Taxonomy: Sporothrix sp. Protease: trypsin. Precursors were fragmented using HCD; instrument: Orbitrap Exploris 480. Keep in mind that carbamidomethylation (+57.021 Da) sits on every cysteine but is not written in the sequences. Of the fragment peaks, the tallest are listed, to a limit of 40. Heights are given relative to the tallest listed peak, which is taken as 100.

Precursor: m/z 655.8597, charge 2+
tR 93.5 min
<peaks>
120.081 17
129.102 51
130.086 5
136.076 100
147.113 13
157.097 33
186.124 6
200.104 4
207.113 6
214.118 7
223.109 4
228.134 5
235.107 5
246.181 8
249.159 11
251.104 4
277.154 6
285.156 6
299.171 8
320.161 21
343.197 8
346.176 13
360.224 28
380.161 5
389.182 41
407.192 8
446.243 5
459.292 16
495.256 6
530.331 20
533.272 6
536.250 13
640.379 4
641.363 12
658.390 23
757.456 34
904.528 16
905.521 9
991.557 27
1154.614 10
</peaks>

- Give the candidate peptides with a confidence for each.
  [Carbamyl]-LYSFVQAVNVK (90%)

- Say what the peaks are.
  120.08 imm. F, 129.10 a1, 130.09 y1-17, 136.08 imm. Y, 147.11 y1, 157.10 b1, 186.12 VN-28 internal, 200.10 QA internal, 207.11 SF-28 internal, 214.12 VN internal, 223.11 YS-28 internal, 228.13 VQ internal, 235.11 SF internal, 246.18 y2, 251.10 YS internal, 285.16 AVN internal, 299.17 VQA internal, 320.16 b2, 343.20 y3-17, 360.22 y3, 389.18 b3-18, 407.19 b3, 446.24 FVQA internal, 459.29 y4, 530.33 y5, 536.25 b4-18, 641.36 y6-17, 658.39 y6, 757.46 y7, 904.53 y8, 991.56 y9, 1154.61 y10